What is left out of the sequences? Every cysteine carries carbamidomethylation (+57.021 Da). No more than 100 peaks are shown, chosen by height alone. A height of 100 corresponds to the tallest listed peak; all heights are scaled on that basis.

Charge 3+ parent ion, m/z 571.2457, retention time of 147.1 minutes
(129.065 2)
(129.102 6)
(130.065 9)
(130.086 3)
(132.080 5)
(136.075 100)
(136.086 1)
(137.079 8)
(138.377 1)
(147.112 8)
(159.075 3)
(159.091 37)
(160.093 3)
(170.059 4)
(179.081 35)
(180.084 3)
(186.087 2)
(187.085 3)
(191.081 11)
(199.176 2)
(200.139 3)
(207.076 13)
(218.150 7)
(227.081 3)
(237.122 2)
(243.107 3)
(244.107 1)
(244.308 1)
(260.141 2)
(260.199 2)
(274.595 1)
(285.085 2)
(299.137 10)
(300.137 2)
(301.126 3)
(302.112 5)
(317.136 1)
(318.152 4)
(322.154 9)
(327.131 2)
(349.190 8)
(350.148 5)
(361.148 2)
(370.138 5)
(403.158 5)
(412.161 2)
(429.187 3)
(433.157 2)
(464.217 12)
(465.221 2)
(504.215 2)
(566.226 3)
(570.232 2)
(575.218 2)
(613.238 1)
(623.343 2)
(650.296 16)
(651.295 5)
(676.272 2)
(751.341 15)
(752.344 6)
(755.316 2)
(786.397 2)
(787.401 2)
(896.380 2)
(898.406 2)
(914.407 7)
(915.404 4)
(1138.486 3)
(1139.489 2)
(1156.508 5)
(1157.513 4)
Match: [+43.0058]-YYWGGQYTWDMAK
Confidence in the match: fairly confident, 85%
Other contenders: something else [doubtful, 15%]
Elemental formula: C81H102N18O22S
Calculated monoisotopic mass: 1710.7137 Da
Precursor error: +0.9 ppm
Intensity explained: 79%
From protein: Fibrinogen beta chain (FGB, P02675)
Taxon: Homo sapiens
Stretches of unproven order: G5-Q6
Matched peaks: 147.112 (y1+), 218.150 (y2+), 349.190 (y3+), 464.217 (y4+), 650.296 (y5+), 751.341 (y6+), 914.407 (y7+), 1156.508 (y10+), 207.076 (b1+), 370.138 (b2+), 613.238 (b4+), 129.102 (y1-H2O+), 130.086 (y1-NH3+), 200.139 (y2-H2O+), 317.136 (y5-NH3++), 179.081 (a1+), 186.087 (int GQ), 243.107 (int GGQ), 244.107 (int WG), 301.126 (int WGG), 302.112 (int WD), 322.154 (int YW-CO), 350.148 (int YW), 403.158 (int TWD), 429.187 (int WGGQ), 433.157 (int WDM), 566.226 (int YTWD), 136.075 (immonium Y), 159.091 (immonium W), 137.079 (immonium Y M+1), 160.093 (immonium W M+1), 180.084 (a1+ M+1), 465.221 (y4+ M+1), 651.295 (y5+ M+1), 752.344 (y6+ M+1), 915.404 (y7+ M+1), 1157.513 (y10+ M+1)

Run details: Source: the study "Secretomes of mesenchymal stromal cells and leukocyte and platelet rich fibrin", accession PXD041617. Sample origin: Homo sapiens. Proteins were digested with trypsin. The instrument in this experiment was LTQ Orbitrap Elite; ions were fragmented by HCD.